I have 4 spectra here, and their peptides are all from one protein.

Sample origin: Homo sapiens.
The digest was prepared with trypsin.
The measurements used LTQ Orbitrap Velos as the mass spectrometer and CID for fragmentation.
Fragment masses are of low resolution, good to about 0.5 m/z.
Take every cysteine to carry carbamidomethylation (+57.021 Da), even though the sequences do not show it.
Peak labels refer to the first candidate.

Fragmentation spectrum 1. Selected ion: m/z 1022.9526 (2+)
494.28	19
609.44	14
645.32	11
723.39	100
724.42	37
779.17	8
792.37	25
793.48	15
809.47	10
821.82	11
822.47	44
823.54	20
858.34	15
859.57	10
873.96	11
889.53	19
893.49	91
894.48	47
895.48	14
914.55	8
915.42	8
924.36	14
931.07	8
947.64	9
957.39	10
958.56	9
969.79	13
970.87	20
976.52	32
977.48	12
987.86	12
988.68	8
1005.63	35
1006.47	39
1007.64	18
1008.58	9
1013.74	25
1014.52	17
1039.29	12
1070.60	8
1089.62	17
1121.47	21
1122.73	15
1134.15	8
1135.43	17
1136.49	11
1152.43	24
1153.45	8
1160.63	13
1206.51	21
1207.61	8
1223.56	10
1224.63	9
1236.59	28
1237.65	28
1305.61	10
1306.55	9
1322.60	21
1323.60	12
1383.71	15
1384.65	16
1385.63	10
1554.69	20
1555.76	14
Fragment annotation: 494.28 (y4); 609.44 (y5); 723.39 (y6); 724.42 (y6 M+1); 792.37 (b7-NH3); 793.48 (b7-NH3 M+1); 822.47 (y7); 823.54 (y7 M+1); 893.49 (y8); 894.48 (y8 M+1); 914.55 (y16^2); 924.36 (b8); 1006.47 (y9); 1007.64 (y9 M+1); 1039.29 (b9); 1121.47 (y10); 1135.43 (b10-NH3); 1136.49 (b10-NH3 M+1); 1152.43 (b10); 1153.45 (b10 M+1); 1206.51 (b11-NH3); 1207.61 (b11-NH3 M+1); 1223.56 (b11); 1224.63 (b11 M+1); 1236.59 (y11); 1305.61 (b12-NH3); 1306.55 (b12-NH3 M+1); 1322.60 (b12); 1323.60 (b12 M+1); 1383.71 (y12); 1384.65 (y12 M+1); 1554.69 (y14); 1555.76 (y14 M+1)
Suggested sequence: CGLCGNFDDIAVNDFATR, 99%

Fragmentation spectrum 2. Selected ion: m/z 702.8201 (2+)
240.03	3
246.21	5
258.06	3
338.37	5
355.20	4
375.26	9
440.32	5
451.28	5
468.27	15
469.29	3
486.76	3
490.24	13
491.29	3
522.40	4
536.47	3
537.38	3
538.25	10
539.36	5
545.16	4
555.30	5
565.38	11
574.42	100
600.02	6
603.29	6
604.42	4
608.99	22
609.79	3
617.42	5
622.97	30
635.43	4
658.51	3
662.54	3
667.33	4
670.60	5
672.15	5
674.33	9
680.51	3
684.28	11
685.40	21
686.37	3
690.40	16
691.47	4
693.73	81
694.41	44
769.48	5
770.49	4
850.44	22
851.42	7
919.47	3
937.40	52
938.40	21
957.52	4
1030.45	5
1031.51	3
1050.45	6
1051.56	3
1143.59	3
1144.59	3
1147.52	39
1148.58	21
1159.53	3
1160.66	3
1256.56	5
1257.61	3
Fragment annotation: 240.03 (b2-H2O); 246.21 (y2); 258.06 (b2); 355.20 (b3); 375.26 (y3); 440.32 (a4); 468.27 (b4); 490.24 (y4); 491.29 (y4 M+1); 537.38 (b5-H2O); 538.25 (b5-NH3); 555.30 (b5); 565.38 (y10-H2O^2); 574.42 (y10^2); 603.29 (y5); 622.97 (y11^2); 690.40 (y6); 691.47 (y6 M+1); 693.73 (prec-H2O^2); 850.44 (y7); 851.42 (y7 M+1); 919.47 (y8-H2O); 937.40 (y8); 938.40 (y8 M+1); 1030.45 (b9); 1031.51 (b9 M+1); 1050.45 (y9); 1051.56 (y9 M+1); 1147.52 (y10); 1148.58 (y10 M+1); 1159.53 (b10); 1160.66 (b10 M+1)
Suggested sequence: CPPLSCSLDEAR, 99%

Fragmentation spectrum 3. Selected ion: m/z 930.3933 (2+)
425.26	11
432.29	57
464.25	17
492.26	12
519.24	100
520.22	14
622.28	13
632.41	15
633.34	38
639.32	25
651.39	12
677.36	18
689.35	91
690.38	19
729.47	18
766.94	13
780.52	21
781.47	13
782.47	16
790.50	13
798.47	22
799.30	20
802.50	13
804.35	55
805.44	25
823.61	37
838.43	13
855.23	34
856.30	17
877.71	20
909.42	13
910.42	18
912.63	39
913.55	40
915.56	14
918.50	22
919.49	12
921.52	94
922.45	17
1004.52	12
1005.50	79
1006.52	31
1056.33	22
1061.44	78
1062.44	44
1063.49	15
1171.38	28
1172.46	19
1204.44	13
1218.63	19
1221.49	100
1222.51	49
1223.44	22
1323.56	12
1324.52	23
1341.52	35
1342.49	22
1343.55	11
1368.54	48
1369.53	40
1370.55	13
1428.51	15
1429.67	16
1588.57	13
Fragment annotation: 432.29 (y3); 464.25 (a4); 492.26 (b4); 519.24 (y4); 520.22 (y4 M+1); 622.28 (b5-NH3); 632.41 (y5); 639.32 (b5); 689.35 (y6); 690.38 (y6 M+1); 799.30 (b6); 804.35 (y7); 805.44 (y7 M+1); 823.61 (y14^2); 856.30 (b7); 909.42 (b8-H2O); 910.42 (b8-NH3); 921.52 (prec-H2O^2); 1004.52 (y9); 1056.33 (b9); 1061.44 (y10); 1062.44 (y10 M+1); 1171.38 (b10); 1172.46 (b10 M+1); 1204.44 (y11-NH3); 1221.49 (y11); 1222.51 (y11 M+1); 1323.56 (b12-H2O); 1324.52 (b12-NH3); 1341.52 (b12); 1342.49 (b12 M+1); 1368.54 (y12); 1369.53 (y12 M+1); 1428.51 (b13); 1429.67 (b13 M+1); 1588.57 (b14)
Suggested sequence: VDNYFCGAEDGLSCPR, 99%

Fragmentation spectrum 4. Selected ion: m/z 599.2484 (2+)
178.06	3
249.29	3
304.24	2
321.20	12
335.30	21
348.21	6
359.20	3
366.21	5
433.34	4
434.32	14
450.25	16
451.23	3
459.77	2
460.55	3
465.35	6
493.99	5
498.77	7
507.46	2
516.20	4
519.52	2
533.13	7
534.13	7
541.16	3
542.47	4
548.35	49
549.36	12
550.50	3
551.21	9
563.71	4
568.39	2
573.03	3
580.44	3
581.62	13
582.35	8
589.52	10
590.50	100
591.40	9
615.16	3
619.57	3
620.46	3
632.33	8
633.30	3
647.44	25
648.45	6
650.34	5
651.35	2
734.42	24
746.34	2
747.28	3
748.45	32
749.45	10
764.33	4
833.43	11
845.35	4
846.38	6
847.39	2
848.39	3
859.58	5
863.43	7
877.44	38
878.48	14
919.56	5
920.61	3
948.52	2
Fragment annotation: 321.20 (b2); 335.30 (y2); 434.32 (y3); 450.25 (b3); 451.23 (b3 M+1); 548.35 (y4); 549.36 (y4 M+1); 551.21 (b4); 590.50 (prec-H2O^2); 632.33 (b5-H2O); 633.30 (b5-H2O M+1); 647.44 (y5); 648.45 (y5 M+1); 650.34 (b5); 651.35 (b5 M+1); 746.34 (b6-H2O); 747.28 (b6-NH3); 748.45 (y6); 749.45 (y6 M+1); 764.33 (b6); 845.35 (b7-H2O); 846.38 (b7-NH3); 847.39 (b7-NH3 M+1); 859.58 (y7-H2O); 863.43 (b7); 877.44 (y7); 878.48 (y7 M+1)
Suggested sequence: CCETVNVCR, 99%

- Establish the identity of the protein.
  Mucin-5AC (MUC5AC, P98088).